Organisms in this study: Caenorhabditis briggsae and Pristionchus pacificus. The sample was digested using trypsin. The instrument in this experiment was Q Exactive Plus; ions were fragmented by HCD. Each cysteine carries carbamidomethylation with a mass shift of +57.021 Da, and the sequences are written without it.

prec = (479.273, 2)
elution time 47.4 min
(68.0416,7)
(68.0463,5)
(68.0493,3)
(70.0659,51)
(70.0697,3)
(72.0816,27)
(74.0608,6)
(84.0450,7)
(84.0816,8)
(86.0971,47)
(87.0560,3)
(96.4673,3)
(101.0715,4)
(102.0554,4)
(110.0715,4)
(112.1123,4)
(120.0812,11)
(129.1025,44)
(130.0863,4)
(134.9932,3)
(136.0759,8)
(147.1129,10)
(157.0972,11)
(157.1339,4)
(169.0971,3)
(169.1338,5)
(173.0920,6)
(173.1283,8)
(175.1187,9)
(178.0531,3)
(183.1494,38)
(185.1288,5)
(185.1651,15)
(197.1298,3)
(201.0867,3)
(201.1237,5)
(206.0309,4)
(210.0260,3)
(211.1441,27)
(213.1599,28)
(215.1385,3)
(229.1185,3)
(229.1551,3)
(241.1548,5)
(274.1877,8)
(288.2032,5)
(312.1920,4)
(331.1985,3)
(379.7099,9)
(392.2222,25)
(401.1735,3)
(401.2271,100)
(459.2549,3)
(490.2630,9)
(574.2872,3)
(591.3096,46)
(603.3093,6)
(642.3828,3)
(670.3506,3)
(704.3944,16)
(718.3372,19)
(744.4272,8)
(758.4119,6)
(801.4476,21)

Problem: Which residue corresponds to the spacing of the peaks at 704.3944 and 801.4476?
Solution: Subtraction gives 97.0532, which matches the residue mass of proline (P) (97.0528).

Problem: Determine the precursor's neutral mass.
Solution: 956.531 Da, i.e. (m/z − 1.00728) × 2.

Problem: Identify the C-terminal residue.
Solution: Arginine, symbol R.

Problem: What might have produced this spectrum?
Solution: GVPLTSEVR (0.99)

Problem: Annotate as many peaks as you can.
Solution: P immonium at 70.0659, V immonium at 72.0816, T immonium at 74.0608, E-H2O immonium at 84.0450, L/I immonium at 86.0971, E immonium at 102.0554, a(2)+ at 129.1025, b(2)+ at 157.0972, int VP-CO at 169.1338, y(1)+ at 175.1187, int PL-CO at 183.1494, int VP at 197.1298, int EV-CO at 201.1237, int PL at 211.1441, int LT at 215.1385, int EV at 229.1185, y(2)+ at 274.1877, int PLT at 312.1920, y(7)-H2O++ at 392.2222, y(7)++ at 401.2271, y(4)+ at 490.2630, y(5)-NH3+ at 574.2872, y(5)+ at 591.3096, y(6)+ at 704.3944, y(7)+ at 801.4476

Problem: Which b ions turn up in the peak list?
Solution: b2.